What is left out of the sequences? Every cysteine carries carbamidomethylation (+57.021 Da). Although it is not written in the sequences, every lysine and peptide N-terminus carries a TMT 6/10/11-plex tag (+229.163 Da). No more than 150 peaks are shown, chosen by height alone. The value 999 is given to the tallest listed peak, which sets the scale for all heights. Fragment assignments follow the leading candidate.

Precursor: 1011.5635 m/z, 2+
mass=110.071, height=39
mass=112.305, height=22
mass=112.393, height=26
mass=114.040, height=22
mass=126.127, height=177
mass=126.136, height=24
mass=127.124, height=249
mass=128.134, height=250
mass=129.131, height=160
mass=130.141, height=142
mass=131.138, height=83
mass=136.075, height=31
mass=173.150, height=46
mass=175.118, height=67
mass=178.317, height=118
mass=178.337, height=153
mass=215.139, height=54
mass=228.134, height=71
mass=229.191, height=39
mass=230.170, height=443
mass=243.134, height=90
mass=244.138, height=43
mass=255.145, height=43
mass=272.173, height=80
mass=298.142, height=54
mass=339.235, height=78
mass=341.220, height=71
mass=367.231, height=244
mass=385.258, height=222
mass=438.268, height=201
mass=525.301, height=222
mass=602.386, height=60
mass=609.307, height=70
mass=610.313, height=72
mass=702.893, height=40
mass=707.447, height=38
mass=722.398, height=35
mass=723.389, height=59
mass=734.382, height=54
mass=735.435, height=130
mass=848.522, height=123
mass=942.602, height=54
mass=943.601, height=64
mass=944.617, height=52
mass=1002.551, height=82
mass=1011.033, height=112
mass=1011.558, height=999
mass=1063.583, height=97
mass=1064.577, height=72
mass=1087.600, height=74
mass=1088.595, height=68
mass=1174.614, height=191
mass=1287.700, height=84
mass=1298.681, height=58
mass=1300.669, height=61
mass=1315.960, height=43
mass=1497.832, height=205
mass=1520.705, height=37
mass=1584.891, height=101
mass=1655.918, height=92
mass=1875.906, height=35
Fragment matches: 110.071 -> imm(H), 126.127 -> reporter ion, 126.136 -> reporter ion, 127.124 -> reporter ion, 128.134 -> reporter ion, 129.131 -> reporter ion, 130.141 -> reporter ion, 131.138 -> reporter ion, 175.118 -> y1, 215.139 -> int. IT, 230.170 -> cleaved tag, 255.145 -> y2-NH3, 272.173 -> y2, 339.235 -> a1, 367.231 -> b1, 385.258 -> y3, 438.268 -> b2, 525.301 -> b3, 707.447 -> a5, 734.382 -> y6, 735.435 -> b5, 848.522 -> b6, 1174.614 -> y10, 1287.700 -> y11, 1497.832 -> y13, 1655.918 -> y15
Peptide: HASPILPITEFSDIPR (99%)
Modified residues: only the fixed ones | Chemical formula: C90[13C]4H149N22[15N]O26 | Matched intensity: 54% | Protein match: Lamina-associated polypeptide 2, isoforms beta/gamma (TMPO, P42167) | Protein positions: 304-319 | Organism: Homo sapiens | Observed mass: 2021.112 Da | Residues whose order the peaks leave open: P4-I5, P7-E10, F11-D13

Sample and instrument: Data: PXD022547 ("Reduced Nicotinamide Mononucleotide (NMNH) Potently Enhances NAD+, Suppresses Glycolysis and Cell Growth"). The origin of the sample is Homo sapiens. Sample conditions: material: cultured cells. The proteins were cleaved with trypsin. Peptides were fragmented with HCD and the spectra were recorded on Orbitrap Fusion Lumos.